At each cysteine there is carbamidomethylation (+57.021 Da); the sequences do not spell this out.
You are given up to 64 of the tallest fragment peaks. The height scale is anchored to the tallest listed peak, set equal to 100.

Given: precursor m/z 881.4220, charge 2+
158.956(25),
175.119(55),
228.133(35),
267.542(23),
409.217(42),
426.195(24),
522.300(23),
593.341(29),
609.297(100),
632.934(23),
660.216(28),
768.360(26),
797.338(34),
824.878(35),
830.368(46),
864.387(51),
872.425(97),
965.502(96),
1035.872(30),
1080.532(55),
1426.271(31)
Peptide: LNSETHDGTDVAIYAR
Match probability: 99%
Not ruled out: none
Mods: none
Molecular formula: C74H116N22O28
Calculated monoisotopic mass: 1760.8329 Da
Precursor error: -2.0 ppm
Matched intensity: 58%
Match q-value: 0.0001
Protein match: Alkaline phosphatase (TRIADDRAFT_22012, B3RR73)
Position in protein: 409-424
Observed mass: 1760.829 Da
Identified fragments: 175.119 -> y1, 228.133 -> b2, 409.217 -> y3, 426.195 -> b4-H2O, 522.300 -> y4, 593.341 -> y5, 609.297 -> y11^2+, 797.338 -> b7, 824.878 -> y15^2+, 965.502 -> y9, 1080.532 -> y10

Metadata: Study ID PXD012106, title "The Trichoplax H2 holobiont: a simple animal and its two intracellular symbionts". This one is from Trichoplax sp. H2. The sample: material: whole animals. For digestion, trypsin was used. Acquisition details: instrument Q Exactive, fragmentation HCD.